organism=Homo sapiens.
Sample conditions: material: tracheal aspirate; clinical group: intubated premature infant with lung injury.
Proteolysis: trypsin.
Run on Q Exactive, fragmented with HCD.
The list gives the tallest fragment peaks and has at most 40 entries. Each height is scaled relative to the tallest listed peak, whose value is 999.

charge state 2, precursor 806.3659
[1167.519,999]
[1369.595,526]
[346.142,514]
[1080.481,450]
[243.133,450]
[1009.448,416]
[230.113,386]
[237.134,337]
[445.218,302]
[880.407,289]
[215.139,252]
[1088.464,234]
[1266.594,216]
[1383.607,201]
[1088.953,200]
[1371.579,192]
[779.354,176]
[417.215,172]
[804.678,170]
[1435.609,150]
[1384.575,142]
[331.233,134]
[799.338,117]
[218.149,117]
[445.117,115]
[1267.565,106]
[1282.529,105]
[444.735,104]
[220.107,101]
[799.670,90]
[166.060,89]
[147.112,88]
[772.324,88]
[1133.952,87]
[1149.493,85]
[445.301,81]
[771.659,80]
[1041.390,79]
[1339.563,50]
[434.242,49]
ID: IECVSAETTEDCIAK [0.99]
Mods: none
Mass error: +0.3 ppm
Matched intensity: 57%
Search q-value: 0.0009
Source protein: Serotransferrin (TF, P02787)
Organism: Homo sapiens
Precursor neutral mass: 1610.717 Da
Stretches of unproven order: I1-E2, T9-D11
Matched peaks: y1 147.11, a2 215.14, y2 218.15, b2 243.13, y3 331.23, b3 346.14, y4-NH3 417.22, y4 434.24, y7 779.35, y8 880.41, y9 1009.45, y10 1080.48, y11 1167.52, y12 1266.59, y13 1369.60